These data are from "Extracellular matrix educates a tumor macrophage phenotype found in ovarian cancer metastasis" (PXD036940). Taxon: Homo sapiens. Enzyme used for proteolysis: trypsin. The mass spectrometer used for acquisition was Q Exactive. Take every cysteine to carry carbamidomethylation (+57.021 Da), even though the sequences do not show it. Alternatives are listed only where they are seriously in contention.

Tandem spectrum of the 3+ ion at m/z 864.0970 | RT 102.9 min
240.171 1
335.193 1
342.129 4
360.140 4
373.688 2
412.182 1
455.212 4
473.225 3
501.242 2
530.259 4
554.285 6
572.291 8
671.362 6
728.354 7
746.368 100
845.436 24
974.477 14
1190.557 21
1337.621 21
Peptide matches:
1. ETELVVVDTPGIFDTEVPNAETSK (prob. 0.90)
Modifications: none
Calculated monoisotopic mass: 2589.2698 Da
Explained intensity: 99%
Backbone bonds with an ion: 10 of 23
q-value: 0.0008
From protein: GTPase IMAP family member 4 (GIMAP4, Q9NUV9)
Residues: 78-101
Taxon: Homo sapiens
Neutral mass: 2589.269 Da
Order taken from the database: E1-E3, V7-I12, D14-T15, P18-E21, T22-K24
Peak identities:
335.19	y3
342.13	b3-18
360.14	b3
373.69	y7^2
412.18	int. PNAE
455.21	b4-18
473.23	b4
530.26	int. PGIFD
554.29	b5-18
572.29	b5
671.36	b6
728.35	y7-18
746.37	y7
845.44	y8
974.48	y9
1190.56	y11
1337.62	y12